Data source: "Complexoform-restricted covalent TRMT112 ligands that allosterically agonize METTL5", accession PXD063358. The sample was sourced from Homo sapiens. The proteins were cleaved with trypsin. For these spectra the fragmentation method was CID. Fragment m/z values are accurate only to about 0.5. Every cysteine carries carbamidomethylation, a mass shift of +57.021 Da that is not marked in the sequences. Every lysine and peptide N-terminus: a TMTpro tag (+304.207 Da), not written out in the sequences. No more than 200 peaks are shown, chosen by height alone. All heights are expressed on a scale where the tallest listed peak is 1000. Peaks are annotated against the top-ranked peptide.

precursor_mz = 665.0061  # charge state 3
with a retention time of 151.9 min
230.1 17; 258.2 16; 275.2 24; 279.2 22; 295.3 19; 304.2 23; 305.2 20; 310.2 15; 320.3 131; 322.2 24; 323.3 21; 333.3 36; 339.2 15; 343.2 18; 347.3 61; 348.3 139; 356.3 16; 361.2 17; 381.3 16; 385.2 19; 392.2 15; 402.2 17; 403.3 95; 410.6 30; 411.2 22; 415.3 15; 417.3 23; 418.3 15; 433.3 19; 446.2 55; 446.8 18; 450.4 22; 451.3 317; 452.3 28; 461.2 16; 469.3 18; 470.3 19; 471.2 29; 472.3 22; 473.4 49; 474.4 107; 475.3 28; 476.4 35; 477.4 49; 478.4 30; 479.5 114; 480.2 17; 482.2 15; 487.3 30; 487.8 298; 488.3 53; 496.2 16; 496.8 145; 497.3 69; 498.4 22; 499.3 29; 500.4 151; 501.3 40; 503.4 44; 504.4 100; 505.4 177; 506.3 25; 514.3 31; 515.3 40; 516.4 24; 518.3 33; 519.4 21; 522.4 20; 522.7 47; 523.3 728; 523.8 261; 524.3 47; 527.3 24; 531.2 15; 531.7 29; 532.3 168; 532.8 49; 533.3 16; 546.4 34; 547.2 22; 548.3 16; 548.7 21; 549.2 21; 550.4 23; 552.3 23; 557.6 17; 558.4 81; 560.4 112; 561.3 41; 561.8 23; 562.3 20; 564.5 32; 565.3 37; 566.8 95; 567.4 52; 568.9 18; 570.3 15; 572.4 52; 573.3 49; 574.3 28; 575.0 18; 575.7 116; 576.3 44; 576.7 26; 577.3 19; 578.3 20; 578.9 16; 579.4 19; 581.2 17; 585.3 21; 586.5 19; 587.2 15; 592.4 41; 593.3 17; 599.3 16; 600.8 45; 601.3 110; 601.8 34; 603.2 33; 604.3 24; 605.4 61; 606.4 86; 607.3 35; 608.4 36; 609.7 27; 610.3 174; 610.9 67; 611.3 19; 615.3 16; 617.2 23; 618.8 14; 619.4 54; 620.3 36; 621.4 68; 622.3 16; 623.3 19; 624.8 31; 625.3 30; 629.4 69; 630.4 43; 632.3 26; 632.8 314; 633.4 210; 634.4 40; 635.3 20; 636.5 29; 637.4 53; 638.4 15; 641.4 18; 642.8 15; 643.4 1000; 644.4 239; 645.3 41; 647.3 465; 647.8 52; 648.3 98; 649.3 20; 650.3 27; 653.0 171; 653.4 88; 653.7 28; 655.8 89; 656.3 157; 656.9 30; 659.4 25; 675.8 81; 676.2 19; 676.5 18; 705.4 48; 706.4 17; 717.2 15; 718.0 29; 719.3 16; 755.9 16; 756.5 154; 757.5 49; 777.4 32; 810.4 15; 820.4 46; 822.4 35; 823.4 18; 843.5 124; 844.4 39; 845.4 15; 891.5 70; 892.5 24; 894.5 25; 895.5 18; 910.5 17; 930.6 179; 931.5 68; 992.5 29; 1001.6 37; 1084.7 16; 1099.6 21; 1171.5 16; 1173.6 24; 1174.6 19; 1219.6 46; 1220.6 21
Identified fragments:
mz,ion
643.4,y5
523.3,b8-H2O++
644.4,y5 isotope
930.6,y8
610.3,b10-H2O++
532.3,b8++
756.5,y6
496.8,b7++
843.5,y7
575.7,b9++
566.8,b9-H2O++
606.4,b3
675.8,b11++
891.5,b6
931.5,y8 isotope
757.5,y6 isotope
477.4,b2
705.4,b4
820.4,b5
844.4,y7 isotope
1001.6,y9
607.3,b3 isotope
546.4,y4
992.5,b7
1173.6,y11
892.5,b6 isotope
304.2,y2
417.3,y3
1174.6,y11 isotope
706.4,b4 isotope
Suggested sequence: DGEVDATASSIPELER [99%]
PTMs: only the fixed ones
Chemical formula: C77[13C]7H138N20[15N]2O33
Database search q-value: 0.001
Species: Homo sapiens
Neutral mass: 1991.996 Da